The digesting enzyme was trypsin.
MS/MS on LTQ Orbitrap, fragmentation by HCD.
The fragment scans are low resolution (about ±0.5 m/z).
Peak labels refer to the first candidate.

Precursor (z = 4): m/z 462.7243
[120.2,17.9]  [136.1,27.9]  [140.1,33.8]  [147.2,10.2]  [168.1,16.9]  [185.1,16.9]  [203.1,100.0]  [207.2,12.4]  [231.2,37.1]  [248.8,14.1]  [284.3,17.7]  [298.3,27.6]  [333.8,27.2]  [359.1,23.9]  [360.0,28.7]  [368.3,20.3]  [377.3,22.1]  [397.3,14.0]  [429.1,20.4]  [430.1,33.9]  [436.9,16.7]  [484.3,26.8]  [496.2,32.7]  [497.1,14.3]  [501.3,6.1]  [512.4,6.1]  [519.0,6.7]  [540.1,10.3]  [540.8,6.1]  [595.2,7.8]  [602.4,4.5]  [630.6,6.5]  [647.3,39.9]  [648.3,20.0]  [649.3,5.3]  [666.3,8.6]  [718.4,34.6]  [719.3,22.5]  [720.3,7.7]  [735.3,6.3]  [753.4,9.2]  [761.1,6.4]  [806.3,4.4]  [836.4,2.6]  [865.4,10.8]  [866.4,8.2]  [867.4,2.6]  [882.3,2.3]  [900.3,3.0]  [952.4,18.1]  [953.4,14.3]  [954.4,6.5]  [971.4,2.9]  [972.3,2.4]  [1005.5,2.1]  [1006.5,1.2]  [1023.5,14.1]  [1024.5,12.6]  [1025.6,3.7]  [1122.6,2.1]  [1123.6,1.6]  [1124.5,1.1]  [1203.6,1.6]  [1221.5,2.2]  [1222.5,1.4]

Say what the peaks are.
147.2 y1 +K; 397.3 y3 +HI; 484.3 y4 +S; 647.3 y5 +Y; 718.4 y6 +A; 360.0 y6++; 865.4 y7 +F; 952.4 y8 +S; 1023.5 y9 +A; 512.4 y9++; 1122.6 y10 +V; 630.6 y11++ +H; 761.1 y13++ +NM(ox); 540.1 y14+++ +P; 231.2 b2 +TE; 1005.5 y9-H2O; 203.1 a2; 120.2 Imm-F; 136.1 Imm-Y; 648.3 y5 M+1; 1006.5 y9-H2O M+1; 1123.6 y10 M+1

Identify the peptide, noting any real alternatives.
TEPNM(ox)HVASFAYSHIK (high, 98%)